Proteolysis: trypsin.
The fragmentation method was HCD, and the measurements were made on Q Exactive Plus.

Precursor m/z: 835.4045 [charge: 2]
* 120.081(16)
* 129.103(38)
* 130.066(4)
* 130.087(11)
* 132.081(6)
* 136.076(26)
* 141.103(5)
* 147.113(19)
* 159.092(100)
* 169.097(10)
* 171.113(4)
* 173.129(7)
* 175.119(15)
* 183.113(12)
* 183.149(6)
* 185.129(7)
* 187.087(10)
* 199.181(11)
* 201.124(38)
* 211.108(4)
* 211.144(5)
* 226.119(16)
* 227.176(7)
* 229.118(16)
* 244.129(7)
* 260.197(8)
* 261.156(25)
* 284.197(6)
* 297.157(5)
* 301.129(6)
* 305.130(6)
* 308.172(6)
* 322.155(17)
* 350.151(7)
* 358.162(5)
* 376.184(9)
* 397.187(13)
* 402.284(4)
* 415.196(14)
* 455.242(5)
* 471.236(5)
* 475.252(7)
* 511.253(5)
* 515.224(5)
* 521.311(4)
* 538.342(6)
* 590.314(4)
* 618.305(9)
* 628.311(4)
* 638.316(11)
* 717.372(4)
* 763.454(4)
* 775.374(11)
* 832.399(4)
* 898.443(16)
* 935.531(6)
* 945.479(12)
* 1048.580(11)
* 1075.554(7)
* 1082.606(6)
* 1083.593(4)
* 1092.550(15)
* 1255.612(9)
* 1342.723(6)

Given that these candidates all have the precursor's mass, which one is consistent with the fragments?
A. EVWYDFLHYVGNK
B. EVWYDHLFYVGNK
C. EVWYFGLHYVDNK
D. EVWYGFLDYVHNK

C, sequence EVWYFGLHYVDNK. Looking at matched b and y ions, we get 8 for A, 7 for B, 12 for C and 8 for D.

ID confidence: 0.99
Marked peaks: 120.081 (Imm-F), 129.103 (y1-H2O+), 130.087 (y1-NH3+), 136.076 (Imm-Y), 147.113 (y1+), 159.092 (Imm-W), 171.113 (internal GL), 201.124 (a2+), 211.108 (b2-H2O+), 229.118 (b2+), 244.129 (y2-NH3+), 261.156 (y2+), 301.129 (internal HY), 308.172 (internal GLH), 322.155 (internal WY-CO), 350.151 (internal WY), 376.184 (y3+), 397.187 (b3-H2O+), 415.196 (b3+), 455.242 (internal FGLH), 471.236 (internal GLHY), 475.252 (y4+), 515.224 (internal HYVD), 628.311 (y10++), 638.316 (y5+), 775.374 (y6+), 945.479 (y8+), 1092.550 (y9+), 1255.612 (y10+)